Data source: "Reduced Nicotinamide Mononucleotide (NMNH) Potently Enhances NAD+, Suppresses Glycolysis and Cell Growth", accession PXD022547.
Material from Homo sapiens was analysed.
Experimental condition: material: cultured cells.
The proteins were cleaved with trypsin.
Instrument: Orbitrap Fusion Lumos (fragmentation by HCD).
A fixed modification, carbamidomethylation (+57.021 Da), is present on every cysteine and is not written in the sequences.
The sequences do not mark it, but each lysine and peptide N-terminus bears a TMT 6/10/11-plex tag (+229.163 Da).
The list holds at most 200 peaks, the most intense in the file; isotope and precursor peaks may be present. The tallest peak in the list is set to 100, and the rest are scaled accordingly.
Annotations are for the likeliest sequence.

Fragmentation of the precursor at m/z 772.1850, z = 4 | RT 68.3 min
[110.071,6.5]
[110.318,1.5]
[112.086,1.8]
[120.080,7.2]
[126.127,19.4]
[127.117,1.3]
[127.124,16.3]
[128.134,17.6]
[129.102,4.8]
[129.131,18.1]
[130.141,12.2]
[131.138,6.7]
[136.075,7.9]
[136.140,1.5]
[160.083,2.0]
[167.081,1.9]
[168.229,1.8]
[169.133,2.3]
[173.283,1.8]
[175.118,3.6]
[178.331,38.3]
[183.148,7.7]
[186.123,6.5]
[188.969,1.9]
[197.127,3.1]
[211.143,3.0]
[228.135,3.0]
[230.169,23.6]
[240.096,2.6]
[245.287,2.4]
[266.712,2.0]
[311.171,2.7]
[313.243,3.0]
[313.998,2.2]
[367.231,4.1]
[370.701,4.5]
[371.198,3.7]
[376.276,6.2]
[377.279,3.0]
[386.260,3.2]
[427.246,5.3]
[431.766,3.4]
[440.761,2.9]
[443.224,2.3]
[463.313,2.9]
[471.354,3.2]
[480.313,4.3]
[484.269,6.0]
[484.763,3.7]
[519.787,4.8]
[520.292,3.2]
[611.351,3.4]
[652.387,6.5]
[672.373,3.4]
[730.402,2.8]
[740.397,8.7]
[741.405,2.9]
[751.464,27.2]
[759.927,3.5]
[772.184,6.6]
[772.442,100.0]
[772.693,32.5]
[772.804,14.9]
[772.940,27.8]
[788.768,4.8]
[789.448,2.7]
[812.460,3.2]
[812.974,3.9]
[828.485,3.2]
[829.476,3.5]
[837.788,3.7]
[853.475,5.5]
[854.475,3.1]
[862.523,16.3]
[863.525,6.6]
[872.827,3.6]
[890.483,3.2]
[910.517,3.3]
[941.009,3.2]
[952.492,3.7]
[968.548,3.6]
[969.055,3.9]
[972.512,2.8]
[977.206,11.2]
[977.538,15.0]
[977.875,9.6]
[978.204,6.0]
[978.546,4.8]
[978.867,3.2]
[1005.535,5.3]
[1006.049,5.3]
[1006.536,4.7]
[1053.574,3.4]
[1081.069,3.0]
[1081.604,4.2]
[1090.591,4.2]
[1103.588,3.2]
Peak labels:
| m/z | ion |
|---|---|
| 110.071 | immonium H |
| 112.086 | immonium R-NH3 |
| 126.127 | reporter |
| 127.124 | reporter |
| 128.134 | reporter |
| 129.131 | reporter |
| 130.141 | reporter |
| 131.138 | reporter |
| 175.118 | y1 |
| 230.169 | whole tag |
| 367.231 | b1 |
| 370.701 | b4²⁺ |
| 427.246 | b5²⁺ |
| 431.766 | y8²⁺ |
| 480.313 | b2 |
| 484.269 | b6²⁺ |
| 519.787 | b7²⁺ |
| 520.292 | b7²⁺+i |
| 611.351 | b3 |
| 652.387 | y6 |
| 740.397 | b4 |
| 741.405 | b4+i |
| 772.184 | precursor⁴⁺ |
| 812.460 | b10²⁺ |
| 853.475 | b5 |
| 854.475 | b5+i |
| 862.523 | y8 |
| 863.525 | y8+i |
| 910.517 | y14²⁺ |
| 941.009 | b12²⁺ |
| 1005.535 | b13²⁺ |
| 1053.574 | b14-NH3²⁺ |
| 1103.588 | b15-H2O²⁺ |
Assignment: HLMELNALDKQEELTPLGVHLAR
Match confidence: 0.99
Alternative assignments: none
PTMs: only the fixed ones | Explained intensity: 34% | Bonds covered: 14 of 22 | Measured neutral mass: 3084.711 Da